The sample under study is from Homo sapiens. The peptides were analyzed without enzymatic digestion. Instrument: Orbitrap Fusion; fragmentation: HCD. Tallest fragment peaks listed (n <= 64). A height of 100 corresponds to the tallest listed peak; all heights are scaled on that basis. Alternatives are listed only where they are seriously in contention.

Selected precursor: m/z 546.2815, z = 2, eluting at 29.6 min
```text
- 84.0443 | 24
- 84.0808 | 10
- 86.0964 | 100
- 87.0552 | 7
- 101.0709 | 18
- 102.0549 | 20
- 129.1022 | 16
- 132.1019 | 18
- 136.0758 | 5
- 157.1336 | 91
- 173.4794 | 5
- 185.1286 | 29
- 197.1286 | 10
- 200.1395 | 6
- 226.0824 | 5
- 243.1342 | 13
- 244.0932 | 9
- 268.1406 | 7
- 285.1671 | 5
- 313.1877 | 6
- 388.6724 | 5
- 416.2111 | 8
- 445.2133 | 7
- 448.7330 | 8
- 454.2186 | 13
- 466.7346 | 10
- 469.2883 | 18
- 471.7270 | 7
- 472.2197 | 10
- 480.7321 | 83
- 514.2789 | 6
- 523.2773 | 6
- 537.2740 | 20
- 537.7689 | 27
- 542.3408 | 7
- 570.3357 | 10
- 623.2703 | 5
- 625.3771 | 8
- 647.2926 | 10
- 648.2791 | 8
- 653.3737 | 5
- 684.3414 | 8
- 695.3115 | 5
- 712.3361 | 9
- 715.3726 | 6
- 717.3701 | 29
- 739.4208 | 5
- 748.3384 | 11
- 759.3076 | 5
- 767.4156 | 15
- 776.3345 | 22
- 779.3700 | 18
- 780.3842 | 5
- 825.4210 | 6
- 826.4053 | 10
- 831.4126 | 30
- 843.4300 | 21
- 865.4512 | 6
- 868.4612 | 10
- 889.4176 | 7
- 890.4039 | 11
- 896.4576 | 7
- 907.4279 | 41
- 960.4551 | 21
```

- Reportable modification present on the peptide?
  Yes (oxidation on M6).

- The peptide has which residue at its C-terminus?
  Leucine or isoleucine, written L/I.

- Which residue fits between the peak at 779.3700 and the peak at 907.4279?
  The spacing comes out at 128.0579. That corresponds to glutamine (Q), residue mass 128.0586.

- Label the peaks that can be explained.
  132.1019: y1+ +I; 623.2703: y5+; 779.3700: y6+ +R; 907.4279: y7+ +Q; 454.2186: y7++; 185.1286: b2+ +AL; 313.1877: b3+ +Q; 469.2883: b4+ +R; 570.3357: b5+ +T; 717.3701: b6+ +M[Oxidation]; 831.4126: b7+ +N; 416.2111: b7++; 960.4551: b8+ +E; 480.7321: b8++; 243.1342: y2-H2O+; 715.3726: y6-CH4SO+; 843.4300: y7-CH4SO+; 889.4176: y7-H2O+; 890.4039: y7-NH3+; 445.2133: y7-H2O++; 653.3737: b6-CH4SO+; 767.4156: b7-CH4SO+; 896.4576: b8-CH4SO+; 471.7270: b8-H2O++; 472.2197: b8-NH3++; 157.1336: a2+; 542.3408: a5+; 514.2789: precursor-CH4SO++; 537.2740: precursor-H2O++; 537.7689: precursor-NH3++; 226.0824: int. NE-H2O; 244.0932: int. NE; 285.1671: int. QR; 84.0443: immonium E-H2O; 86.0964: immonium L/I; 87.0552: immonium N; 101.0709: immonium Q; 102.0549: immonium E

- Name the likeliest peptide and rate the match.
  ALQRTM[Oxidation]NEI
Confidence: almost certain
Alternative assignments: none close